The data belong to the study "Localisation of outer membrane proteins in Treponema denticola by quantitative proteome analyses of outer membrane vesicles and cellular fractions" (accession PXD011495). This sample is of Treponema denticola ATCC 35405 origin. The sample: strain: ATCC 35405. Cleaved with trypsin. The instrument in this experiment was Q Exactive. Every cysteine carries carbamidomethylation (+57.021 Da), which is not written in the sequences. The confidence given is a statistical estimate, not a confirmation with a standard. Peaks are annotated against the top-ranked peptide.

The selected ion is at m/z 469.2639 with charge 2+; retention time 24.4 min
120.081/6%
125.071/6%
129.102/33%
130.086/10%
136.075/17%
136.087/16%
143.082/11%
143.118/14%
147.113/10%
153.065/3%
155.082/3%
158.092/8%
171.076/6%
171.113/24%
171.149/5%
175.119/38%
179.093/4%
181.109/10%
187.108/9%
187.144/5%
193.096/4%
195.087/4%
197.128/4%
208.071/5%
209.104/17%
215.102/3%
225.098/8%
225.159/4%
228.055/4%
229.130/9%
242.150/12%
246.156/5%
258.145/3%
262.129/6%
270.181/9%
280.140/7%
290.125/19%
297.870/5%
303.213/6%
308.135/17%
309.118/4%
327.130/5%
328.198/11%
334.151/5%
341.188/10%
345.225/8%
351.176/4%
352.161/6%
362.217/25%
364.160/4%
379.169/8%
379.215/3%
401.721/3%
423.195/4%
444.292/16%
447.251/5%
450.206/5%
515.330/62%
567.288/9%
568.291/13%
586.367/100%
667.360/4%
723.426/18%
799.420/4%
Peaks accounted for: 143.082: int. AA; 143.118: int. AV-CO; 158.092: y1-NH3; 171.113: int. AV; 175.119: y1; 181.109: int. HA-CO; 187.108: a2; 209.104: int. HA; 215.102: b2; 225.098: int. SH; 229.130: y2-NH3; 242.150: int. AAV; 246.156: y2; 270.181: int. AVV; 280.140: int. HAA; 328.198: y3-NH3; 334.151: b3-H2O; 345.225: y3; 352.161: b3; 362.217: y7²⁺; 423.195: b4; 444.292: y4; 515.330: y5; 586.367: y6; 723.426: y7
Candidates, best first:
  [+26.0157]-TSHAAVVAR, probability 90%
Modified residues: an acetaldehyde adduct on the N-terminus; Monoisotopic mass: 936.5141 Da; Precursor error: -0.9 ppm; Bond coverage: 7 of 8; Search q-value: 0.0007; From protein: Pyruvate, phosphate dikinase (ppdK, Q73MK7); Precursor neutral mass: 936.513 Da